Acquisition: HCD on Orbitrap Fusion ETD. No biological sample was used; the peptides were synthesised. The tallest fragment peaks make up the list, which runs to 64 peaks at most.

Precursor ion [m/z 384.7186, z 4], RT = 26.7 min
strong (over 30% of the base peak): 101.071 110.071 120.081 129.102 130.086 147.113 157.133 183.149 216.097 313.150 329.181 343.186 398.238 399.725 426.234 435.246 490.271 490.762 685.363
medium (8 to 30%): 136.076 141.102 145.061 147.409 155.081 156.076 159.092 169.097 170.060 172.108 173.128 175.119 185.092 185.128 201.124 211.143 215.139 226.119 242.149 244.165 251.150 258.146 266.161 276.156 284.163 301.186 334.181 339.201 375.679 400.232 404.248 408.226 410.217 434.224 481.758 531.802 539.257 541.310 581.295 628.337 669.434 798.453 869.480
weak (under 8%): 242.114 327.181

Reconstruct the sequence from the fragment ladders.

The precursor m/z of 384.7186 at charge 4+ translates to a neutral mass of 1534.845 Da.

y series read C-terminus first; origin at water plus a proton (19.018):
y1 147.113: +128.095 = K
y2 276.156: +129.043 = E
y3 404.248: +128.092 = K
y4 541.310: +137.062 = H
y5 628.337: +87.027 = S
y6 685.363: +57.026 = G
y7 798.453: +113.090 = L/I
y8 869.480: +71.027 = A
Whole peptide (MH+) minus the last y ion: 666.37 = residues left unassigned

b fragments, read from the N-terminus, starting with one proton (1.007):
b2 145.061: +144.054 = a gap (could be G + S, in either order)
b3 216.097: +71.036 = A
b4 329.181: +113.084 = L/I
b5 426.234: +97.053 = P

Given the precursor mass, the b ion at 426.234 and the y ion at 869.480 break bonds that are 241.15 apart: a gap (could be L/I + Q, in either order)

Combined: (144.054 Da)ALP(241.15 Da)ALGSHKEK. These steps give only the mass of each gap. Each L may be isoleucine.

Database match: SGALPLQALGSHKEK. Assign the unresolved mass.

Gap 144.054 -> SG (144.053)
Gap 241.15 -> LQ (241.143)
The peptide's calculated mass is 1534.847 Da.

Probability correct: 99%
Interpreted peaks: 101.071 immonium Q, 110.071 immonium H, 129.102 y1-H2O+, 130.086 y1-NH3+, 145.061 b2+, 147.113 y1+, 157.133 int. AL-CO, 183.149 int. LP-CO, 185.128 int. AL, 211.143 int. LP, 216.097 b3+, 242.149 int. LQ, 258.146 y2-H2O+, 266.161 int. HK, 276.156 y2+, 301.186 a4+, 329.181 b4+, 334.181 y6-H2O++, 339.201 int. PLQ, 343.186 y6++, 398.238 a5+, 399.725 y7++, 400.232 y7++ iso1, 404.248 y3+, 408.226 b5-H2O+, 410.217 int. GSHK, 426.234 b5+, 435.246 y8++, 490.271 y9-H2O++, 490.762 y9-NH3++, 541.310 y4+, 628.337 y5+, 685.363 y6+, 798.453 y7+, 869.480 y8+